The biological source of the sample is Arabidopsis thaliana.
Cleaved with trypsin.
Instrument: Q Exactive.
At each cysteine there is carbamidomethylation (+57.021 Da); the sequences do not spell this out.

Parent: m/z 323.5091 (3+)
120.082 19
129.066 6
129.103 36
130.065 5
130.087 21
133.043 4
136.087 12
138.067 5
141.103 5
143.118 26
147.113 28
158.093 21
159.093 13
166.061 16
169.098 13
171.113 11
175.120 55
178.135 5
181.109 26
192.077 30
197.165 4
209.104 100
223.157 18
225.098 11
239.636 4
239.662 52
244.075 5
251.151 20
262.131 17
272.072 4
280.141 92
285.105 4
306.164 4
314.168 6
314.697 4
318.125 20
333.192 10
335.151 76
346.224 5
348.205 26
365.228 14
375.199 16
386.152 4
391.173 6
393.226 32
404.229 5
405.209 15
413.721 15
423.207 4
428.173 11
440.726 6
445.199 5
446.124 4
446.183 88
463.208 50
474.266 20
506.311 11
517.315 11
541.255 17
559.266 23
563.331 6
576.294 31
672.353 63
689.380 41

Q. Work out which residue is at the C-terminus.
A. It is arginine (R).

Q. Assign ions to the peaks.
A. y1+ (175.120), y2+ (335.151), y3+ (463.208), y4+ (576.294), y5+ (689.380), y6++ (413.721), b3+ (280.141), b4+ (393.226), b5+ (506.311), y1-NH3+ (158.093), y2-NH3+ (318.125), y3-H2O+ (445.199), y3-NH3+ (446.183), y4-NH3+ (559.266), y5-NH3+ (672.353), y6-NH3++ (405.209), y7-NH3++ (440.726), b3-H2O+ (262.131), a4+ (365.228), AH-CO internal (181.109), AH internal (209.104), HL-CO internal (223.157), HL internal (251.151), imm C(cam) (133.043)

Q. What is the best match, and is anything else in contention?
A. AAHLLQCR
Confidence: secure, 99%

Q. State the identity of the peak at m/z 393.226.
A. That peak, m/z 393.226, is b4+: the first 4 residues (AAHL), charge 1+.

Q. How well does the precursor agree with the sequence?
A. The deviation from the calculated m/z of 323.5080 is +3.4 ppm.

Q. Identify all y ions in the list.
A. y1, y2, y3, y4, y5 and y6.